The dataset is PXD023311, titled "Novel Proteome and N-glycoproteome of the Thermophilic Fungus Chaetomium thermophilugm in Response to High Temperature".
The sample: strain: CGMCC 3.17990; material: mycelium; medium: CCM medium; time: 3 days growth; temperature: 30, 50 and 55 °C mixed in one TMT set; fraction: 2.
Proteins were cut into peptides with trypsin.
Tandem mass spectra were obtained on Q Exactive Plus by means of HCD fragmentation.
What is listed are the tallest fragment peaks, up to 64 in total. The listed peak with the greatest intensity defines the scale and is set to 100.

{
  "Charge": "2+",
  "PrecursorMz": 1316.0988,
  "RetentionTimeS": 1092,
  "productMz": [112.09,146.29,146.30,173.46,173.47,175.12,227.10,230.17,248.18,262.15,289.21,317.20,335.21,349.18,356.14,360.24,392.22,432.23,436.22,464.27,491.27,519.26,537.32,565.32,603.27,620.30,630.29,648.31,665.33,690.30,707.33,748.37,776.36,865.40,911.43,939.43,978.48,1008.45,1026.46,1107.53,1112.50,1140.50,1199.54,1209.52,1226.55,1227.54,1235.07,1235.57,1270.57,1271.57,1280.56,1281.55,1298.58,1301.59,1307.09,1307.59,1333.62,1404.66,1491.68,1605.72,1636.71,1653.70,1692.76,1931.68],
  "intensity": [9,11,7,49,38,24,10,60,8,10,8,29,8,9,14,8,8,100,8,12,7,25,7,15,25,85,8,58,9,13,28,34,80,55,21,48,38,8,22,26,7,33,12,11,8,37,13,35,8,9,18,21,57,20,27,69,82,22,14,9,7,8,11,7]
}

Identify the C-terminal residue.
Arginine, i.e. R.

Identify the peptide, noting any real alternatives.
[TMT6plex]-SDSEQYSNSAPEEISASPSSSSR
ID confidence: 99%
Alternative assignments: none found

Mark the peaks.
b2 432.23, y6 620.30, y13 1333.62, b5 776.36, precursor-NH3++ 1307.59, tag ion 230.17, b4 648.31, b10 1298.58, y9 865.40, b6 939.43, y10 978.48, b9 1227.54, a5 748.37, b8 1140.50, b1 317.20, y7 707.33, precursor-H2O++ 1307.09, y11 1107.53, b3 519.26, y6-NH3 603.27, y1 175.12, b7 1026.46, y14 1404.66, b10-NH3 1281.55, a6 911.43, b10-H2O 1280.56, y15 1491.68, int. PEE 356.14, y7-NH3 690.30, a9 1199.54, b9-H2O 1209.52, y17 1692.76, int. PE 227.10, y2 262.15, a10 M+1 1271.57, y3 349.18, immonium R-NH3 112.09, b13 1653.70, b4-H2O 630.29, a10 1270.57, y4 436.22, b7-H2O 1008.45, a1 289.21, a3 491.27

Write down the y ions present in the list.
y1, y2, y3, y4, y6, y7, y9, y10, y11, y13, y14, y15 and y17.

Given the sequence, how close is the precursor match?
Using the theoretical m/z of 1316.0964, one obtains an error of +1.8 ppm.

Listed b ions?
b1, b2, b3, b4, b5, b6, b7, b8, b9, b10 and b13.

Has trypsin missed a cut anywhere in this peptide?
None present.